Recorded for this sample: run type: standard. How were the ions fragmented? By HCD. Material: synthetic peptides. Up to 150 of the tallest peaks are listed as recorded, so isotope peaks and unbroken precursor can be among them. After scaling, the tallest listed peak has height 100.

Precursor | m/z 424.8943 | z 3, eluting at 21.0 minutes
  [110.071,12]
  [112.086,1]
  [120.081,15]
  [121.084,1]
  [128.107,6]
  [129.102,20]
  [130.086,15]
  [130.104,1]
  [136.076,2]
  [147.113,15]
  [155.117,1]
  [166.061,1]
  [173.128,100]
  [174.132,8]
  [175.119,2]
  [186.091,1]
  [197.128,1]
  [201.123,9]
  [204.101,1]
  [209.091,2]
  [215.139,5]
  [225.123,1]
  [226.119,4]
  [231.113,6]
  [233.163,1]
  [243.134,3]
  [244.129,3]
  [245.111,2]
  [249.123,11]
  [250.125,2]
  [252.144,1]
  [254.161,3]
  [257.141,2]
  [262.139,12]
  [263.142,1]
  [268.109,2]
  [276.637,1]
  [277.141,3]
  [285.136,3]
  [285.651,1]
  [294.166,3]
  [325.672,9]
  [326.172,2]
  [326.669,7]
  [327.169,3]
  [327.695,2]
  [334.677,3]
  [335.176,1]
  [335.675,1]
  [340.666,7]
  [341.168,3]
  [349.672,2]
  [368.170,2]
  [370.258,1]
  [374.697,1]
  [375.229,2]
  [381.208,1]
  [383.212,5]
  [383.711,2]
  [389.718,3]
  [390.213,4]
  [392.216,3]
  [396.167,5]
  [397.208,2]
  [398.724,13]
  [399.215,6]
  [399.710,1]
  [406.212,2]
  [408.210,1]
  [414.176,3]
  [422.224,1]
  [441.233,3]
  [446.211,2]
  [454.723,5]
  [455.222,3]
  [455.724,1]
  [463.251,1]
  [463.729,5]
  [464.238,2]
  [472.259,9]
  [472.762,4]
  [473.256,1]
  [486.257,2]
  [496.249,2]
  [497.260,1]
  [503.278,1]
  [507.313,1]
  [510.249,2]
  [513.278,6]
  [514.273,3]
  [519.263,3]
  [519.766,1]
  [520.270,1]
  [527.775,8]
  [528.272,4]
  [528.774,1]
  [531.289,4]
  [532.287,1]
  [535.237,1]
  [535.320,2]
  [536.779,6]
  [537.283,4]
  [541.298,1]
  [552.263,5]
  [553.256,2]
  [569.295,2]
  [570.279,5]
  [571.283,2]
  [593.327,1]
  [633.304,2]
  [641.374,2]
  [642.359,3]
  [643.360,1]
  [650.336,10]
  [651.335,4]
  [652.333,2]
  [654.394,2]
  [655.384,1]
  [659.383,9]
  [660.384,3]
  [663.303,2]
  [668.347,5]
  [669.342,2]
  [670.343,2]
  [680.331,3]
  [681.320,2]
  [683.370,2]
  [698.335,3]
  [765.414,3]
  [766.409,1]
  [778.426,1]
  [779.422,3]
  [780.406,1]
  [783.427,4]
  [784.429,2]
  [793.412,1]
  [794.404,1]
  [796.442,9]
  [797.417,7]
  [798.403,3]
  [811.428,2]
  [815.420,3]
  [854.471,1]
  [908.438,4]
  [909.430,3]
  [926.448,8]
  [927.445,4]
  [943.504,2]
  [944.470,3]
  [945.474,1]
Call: SLEFHRQLDK
Chance of being right: 99%
Other candidates: none close
Modifications: none
Chemical formula: C56H89N17O17
Calculated monoisotopic mass: 1271.6622 Da
Share of listed intensity explained: 57%
Cleavages seen: 8 of 9
Measured neutral mass: 1271.661 Da
Peak annotations: 110.07 [Imm-H], 112.09 [Imm-R-NH3], 120.08 [Imm-F], 121.08 [Imm-F iso1], 129.10 [y1-H2O], 130.09 [y1-NH3], 130.10 [y1-H2O iso1], 147.11 [y1], 173.13 [a2], 174.13 [a2 iso1], 201.12 [b2], 215.14 [int LE-CO], 225.12 [int LE-H2O], 243.13 [int LE], 244.13 [y2-H2O], 245.11 [y2-NH3], 252.14 [y4++], 257.14 [int FH-CO], 262.14 [y2], 263.14 [y2 iso1], 285.14 [int FH], 294.17 [int HR], 389.72 [y6-H2O++], 390.21 [y6-NH3++], 396.17 [int EFH-H2O], 398.72 [y6++], 414.18 [int EFH], 422.22 [int HRQ], 441.23 [int FHR], 463.25 [y7-H2O++], 472.26 [y7++], 472.76 [y7++ iso1], 486.26 [y4-NH3], 503.28 [y4], 513.28 [int RQLD], 527.78 [y8-H2O++], 528.27 [y8-H2O++ iso1], 528.77 [y8-H2O++ iso2], 536.78 [y8++], 537.28 [y8++ iso1], 569.30 [int FHRQ], 570.28 [int EFHR], 571.28 [int EFHR iso1], 593.33 [y9++], 641.37 [y5-H2O], 642.36 [y5-NH3], 643.36 [y5-NH3 iso1], 659.38 [y5], 660.38 [y5 iso1], 778.43 [y6-H2O], 779.42 [y6-NH3], 796.44 [y6], 943.50 [y7]